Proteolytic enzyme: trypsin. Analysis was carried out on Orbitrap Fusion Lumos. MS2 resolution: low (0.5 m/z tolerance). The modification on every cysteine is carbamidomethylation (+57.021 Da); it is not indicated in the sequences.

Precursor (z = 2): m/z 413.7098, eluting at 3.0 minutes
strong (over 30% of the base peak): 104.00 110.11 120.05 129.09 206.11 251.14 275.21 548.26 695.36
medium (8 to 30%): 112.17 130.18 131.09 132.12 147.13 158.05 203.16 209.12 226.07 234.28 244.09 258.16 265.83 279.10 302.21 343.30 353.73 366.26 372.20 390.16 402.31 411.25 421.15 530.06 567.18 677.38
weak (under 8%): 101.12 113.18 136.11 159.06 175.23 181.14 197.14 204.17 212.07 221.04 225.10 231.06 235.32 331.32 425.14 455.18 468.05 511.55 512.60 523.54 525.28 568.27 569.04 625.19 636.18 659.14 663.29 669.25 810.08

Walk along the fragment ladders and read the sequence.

Precursor: m/z 413.7098; charge: 2+; neutral mass: 825.405 Da.

y ions read from the C-terminal end; the starting point is water plus a proton (19.018):
y1 147.13: +128.11 = K/Q
y2 275.21: +128.08 = K/Q
y3 390.16: +114.95 = D
y5 548.26: +158.10 = a gap (could be A + S, or G + T, in either order)
y6 695.36: +147.10 = F
What is left from the last y ion to MH+: 131.05 = M

b series (read from the N-terminus; start 1.007, a proton):
b2 279.10: +278.09 = a gap (could be D + Y, or F + M, or M + M(+15.99), in either order)
b3 366.26: +87.16 = S

Given the precursor mass, the b ion at 366.26 and the y ion at 390.16 break bonds that are 71.00 apart: A

matched_peptide = MFSADKK; calculated_mass = 825.405 Da. Note that the steps do not separate K from Q.

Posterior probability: 99%
Fragment assignments: Imm-F 120.05, y1-H2O 129.09, y1 147.13, a2 251.14, y2-NH3 258.16, y5-H2O²⁺ 265.83, y2 275.21, b2 279.10, b3 366.26, y3-H2O 372.20, y3 390.16, y5 548.26, b6-NH3 663.29, y6-H2O 677.38, y6 695.36